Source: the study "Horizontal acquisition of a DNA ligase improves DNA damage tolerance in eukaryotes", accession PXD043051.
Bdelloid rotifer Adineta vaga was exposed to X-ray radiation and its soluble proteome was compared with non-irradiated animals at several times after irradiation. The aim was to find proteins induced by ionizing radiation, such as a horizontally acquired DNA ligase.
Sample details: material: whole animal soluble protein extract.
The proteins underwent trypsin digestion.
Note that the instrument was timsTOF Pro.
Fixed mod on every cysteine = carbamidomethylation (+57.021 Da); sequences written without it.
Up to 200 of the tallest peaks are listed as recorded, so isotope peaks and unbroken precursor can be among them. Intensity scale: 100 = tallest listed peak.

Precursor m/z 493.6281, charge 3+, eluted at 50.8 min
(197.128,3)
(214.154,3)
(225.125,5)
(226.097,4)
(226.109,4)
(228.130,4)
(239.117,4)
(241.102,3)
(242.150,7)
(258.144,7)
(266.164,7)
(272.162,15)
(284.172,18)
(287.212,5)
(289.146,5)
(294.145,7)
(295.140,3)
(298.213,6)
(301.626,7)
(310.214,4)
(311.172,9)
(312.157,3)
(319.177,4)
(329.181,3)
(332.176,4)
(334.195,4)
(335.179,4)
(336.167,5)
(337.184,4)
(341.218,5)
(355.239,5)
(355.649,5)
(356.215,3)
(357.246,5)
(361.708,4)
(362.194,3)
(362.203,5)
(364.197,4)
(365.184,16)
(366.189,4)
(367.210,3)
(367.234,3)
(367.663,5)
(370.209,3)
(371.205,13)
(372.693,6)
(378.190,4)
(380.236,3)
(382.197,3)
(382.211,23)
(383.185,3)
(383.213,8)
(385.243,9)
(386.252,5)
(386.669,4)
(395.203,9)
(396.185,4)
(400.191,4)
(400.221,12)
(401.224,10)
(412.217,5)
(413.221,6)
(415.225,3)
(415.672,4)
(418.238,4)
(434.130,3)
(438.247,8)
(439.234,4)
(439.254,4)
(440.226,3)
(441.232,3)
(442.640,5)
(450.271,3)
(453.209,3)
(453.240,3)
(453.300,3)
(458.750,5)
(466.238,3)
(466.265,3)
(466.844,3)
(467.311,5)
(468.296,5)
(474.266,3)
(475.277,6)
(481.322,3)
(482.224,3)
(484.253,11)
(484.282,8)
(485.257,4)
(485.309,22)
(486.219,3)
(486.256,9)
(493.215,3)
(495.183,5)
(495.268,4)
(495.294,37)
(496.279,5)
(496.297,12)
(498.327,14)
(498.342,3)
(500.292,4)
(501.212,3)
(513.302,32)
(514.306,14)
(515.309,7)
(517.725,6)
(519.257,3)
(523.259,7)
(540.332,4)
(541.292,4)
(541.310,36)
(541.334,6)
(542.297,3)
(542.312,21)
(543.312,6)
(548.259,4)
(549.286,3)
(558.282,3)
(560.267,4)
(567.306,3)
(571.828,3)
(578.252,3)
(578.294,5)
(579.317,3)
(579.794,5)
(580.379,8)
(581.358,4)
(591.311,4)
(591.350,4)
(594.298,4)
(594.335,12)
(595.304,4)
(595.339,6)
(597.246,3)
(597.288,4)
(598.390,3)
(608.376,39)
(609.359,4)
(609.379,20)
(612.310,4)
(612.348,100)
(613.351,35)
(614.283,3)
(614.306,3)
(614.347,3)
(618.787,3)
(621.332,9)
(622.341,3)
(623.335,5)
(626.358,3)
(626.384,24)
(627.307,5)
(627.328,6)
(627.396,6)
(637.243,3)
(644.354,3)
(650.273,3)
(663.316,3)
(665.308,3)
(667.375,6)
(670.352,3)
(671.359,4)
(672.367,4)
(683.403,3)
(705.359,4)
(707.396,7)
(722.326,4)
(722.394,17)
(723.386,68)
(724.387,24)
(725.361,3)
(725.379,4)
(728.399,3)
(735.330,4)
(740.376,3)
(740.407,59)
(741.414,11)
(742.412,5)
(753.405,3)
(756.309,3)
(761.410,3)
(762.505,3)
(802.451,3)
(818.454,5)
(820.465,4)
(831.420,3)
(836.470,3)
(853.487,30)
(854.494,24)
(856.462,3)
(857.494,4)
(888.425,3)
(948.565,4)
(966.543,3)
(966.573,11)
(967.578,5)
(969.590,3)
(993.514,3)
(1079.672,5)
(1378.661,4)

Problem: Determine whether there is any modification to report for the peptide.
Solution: Nope.

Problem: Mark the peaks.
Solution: 284.17 y2 +HK, 371.21 y3 +S, 484.28 y4 +I, 541.31 y5 +G, 612.35 y6 +A, 740.41 y7 +Q, 853.49 y8 +I, 966.57 y9 +L, 1079.67 y10 +I, 540.33 y10++, 242.15 b2 +QI, 329.18 b3 +S, 400.22 b4 +A, 513.30 b5 +I, 626.38 b6 +L, 594.34 y6-H2O, 722.39 y7-H2O, 723.39 y7-NH3, 361.71 y7-H2O++, 362.19 y7-NH3++, 836.47 y8-NH3, 418.24 y8-H2O++, 948.57 y9-H2O, 475.28 y9-NH3++, 225.13 b2-NH3, 311.17 b3-H2O, 312.16 b3-NH3, 382.21 b4-H2O, 495.29 b5-H2O, 496.28 b5-NH3, 608.38 b6-H2O, 609.36 b6-NH3, 214.15 a2, 485.31 a5, 598.39 a6, 258.14 int GIS, 272.16 int ISA, 298.21 int AIL, 370.21 int IQAG, 385.24 int ISAI, 395.20 int GISH, 383.21 b4-H2O isotope, 496.30 b5-H2O isotope, 514.31 b5 isotope, 515.31 b5 2nd isotope, 542.31 y5 isotope, 543.31 y5 2nd isotope, 595.34 y6-H2O isotope, 609.38 b6-H2O isotope, 613.35 y6 isotope, 724.39 y7-NH3 isotope, 741.41 y7 isotope, 742.41 y7 2nd isotope, 854.49 y8 isotope, 967.58 y9 isotope

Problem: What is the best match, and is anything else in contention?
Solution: QISAILIQAGISHK 99%

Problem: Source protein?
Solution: glycine--tRNA ligase (EDS130_LOCUS7361, A0A813W9V3, Adineta ricciae), residues 584 to 597 (shared; other genes: 1).

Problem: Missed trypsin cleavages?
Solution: There are none.